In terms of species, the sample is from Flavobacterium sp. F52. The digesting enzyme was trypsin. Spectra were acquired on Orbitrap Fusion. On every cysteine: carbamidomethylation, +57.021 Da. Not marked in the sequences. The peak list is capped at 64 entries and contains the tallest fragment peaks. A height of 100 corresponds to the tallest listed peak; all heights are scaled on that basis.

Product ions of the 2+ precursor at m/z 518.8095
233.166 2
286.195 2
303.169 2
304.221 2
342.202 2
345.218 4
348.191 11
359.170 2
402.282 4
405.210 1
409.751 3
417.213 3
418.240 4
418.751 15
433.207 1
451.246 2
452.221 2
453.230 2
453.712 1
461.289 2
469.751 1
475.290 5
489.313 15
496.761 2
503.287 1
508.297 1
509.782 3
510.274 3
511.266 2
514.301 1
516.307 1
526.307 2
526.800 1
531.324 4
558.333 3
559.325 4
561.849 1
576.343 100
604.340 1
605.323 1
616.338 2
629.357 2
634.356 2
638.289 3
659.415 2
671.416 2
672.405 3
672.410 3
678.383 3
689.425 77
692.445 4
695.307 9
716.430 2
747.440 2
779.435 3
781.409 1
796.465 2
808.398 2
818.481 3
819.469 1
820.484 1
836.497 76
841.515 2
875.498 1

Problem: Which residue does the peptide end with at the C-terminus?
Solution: Arginine, written R.

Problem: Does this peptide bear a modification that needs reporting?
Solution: None.

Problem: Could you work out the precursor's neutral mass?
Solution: 1035.604 Da = 2 × (m/z − 1.00728).

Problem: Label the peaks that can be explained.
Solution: 402.282 = y3, 489.313 = y4, 576.343 = y5, 689.425 = y6, 345.218 = y6(2+), 836.497 = y7, 418.751 = y7(2+), 475.290 = y8(2+), 348.191 = b3, 558.333 = y5-H2O, 559.325 = y5-NH3, 671.416 = y6-H2O, 672.405 = y6-NH3, 818.481 = y7-H2O, 819.469 = y7-NH3, 409.751 = y7-H2O(2+)

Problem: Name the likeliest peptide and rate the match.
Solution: SLFLSSVKR (99%)